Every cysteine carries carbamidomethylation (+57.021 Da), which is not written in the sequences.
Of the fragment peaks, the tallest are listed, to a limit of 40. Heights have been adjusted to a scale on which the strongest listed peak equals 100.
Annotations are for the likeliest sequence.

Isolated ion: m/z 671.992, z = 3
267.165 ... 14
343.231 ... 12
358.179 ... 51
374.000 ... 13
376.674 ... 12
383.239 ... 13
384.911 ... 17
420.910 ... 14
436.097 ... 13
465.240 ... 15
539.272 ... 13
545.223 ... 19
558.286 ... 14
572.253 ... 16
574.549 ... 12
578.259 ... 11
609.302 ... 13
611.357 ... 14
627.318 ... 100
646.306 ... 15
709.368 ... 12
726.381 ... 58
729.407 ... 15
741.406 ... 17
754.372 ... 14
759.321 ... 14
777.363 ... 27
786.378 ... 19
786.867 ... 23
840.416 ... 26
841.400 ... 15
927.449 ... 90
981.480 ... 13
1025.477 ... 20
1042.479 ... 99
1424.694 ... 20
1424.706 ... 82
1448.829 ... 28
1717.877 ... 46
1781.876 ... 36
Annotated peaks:
383.239	y3
611.357	y5
726.381	y6
840.416	y7
927.449	y8
1042.479	y9
1424.706	y13
786.378	y14 2+
1781.876	y16
754.372	y14-CH4SO 2+
777.363	y14-H2O 2+
1717.877	y16-CH4SO
572.253	b5-H2O
841.400	b8-H2O
358.179	internal-PIM(+15.99)
627.318	internal-PIM(+15.99)PTA
Potential peptides:
- MTPIM(+15.99)PTAIDSNDEVVHK (confidence 0.95)
- M(+15.99)TPIMPTAIDSNDEVVHK (confidence 0.05)
Modifications: oxidation on M5
Calculated mass: 2012.9547 Da
Intensity explained: 66%
Bonds covered: 9 of 17
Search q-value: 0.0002
Protein match: Vitellogenin 3, phosvitinless (vtg3, A0A8D0AVN1)
Protein positions: 926-943
Measured neutral mass: 2012.954 Da
Order taken from the database: M1-T2, P3-I4, P6-I9, E14-V15, V16-K18

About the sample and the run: Proteins were cut into peptides with trypsin. Source instrument: timsTOF Pro.